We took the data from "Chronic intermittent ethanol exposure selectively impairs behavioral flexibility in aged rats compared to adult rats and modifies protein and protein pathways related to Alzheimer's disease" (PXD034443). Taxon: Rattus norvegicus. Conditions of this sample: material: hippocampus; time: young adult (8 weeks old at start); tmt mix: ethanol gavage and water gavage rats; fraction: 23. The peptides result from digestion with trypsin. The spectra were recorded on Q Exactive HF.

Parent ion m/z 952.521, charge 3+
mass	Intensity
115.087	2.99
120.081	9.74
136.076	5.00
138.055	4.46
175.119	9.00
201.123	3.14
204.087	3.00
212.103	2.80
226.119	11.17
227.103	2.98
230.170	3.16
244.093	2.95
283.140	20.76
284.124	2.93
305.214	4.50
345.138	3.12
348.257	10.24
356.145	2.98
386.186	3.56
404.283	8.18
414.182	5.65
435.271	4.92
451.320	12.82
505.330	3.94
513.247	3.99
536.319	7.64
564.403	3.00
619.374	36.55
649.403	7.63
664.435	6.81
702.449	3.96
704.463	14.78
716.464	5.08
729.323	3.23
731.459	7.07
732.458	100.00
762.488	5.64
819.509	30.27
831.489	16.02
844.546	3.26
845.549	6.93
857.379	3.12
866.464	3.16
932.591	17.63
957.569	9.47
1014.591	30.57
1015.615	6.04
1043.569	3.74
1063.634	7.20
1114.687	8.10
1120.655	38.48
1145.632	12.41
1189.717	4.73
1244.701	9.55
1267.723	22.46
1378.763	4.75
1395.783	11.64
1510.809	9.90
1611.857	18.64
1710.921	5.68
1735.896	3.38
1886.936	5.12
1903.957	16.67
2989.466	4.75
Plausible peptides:
  [+304.2071]-VTNIPQGMVTDQFGMIGLLTFIR 99%
Chemical formula: C123[13C]7H212N30[15N]2O35S2
Monoisotopic mass: 2854.5410 Da
Share of listed intensity explained: 75%
Observed mass: 2854.541 Da
Labelled peaks: immonium F (120.08), y1 (175.12), int. VT (201.12), int. PQ (226.12), int. DQ (244.09), int. PQG (283.14), cleaved tag (305.21), int. TDQ (345.14), b1 (404.28), int. PQGM (414.18), y3 (435.27), b2 (505.33), int. PQGMV (513.25), y4 (536.32), b3 (619.37), y5 (649.40), a4 (704.46), b4 (732.46), y6 (762.49), y7 (819.51), y8 (932.59), b6 (957.57), b7 (1014.59), y9 (1063.63), y10 (1120.66), b8 (1145.63), b9 (1244.70), y11 (1267.72), y12-17 (1378.76), y12 (1395.78), y13 (1510.81), y14 (1611.86), y15 (1710.92), b13 (1735.90)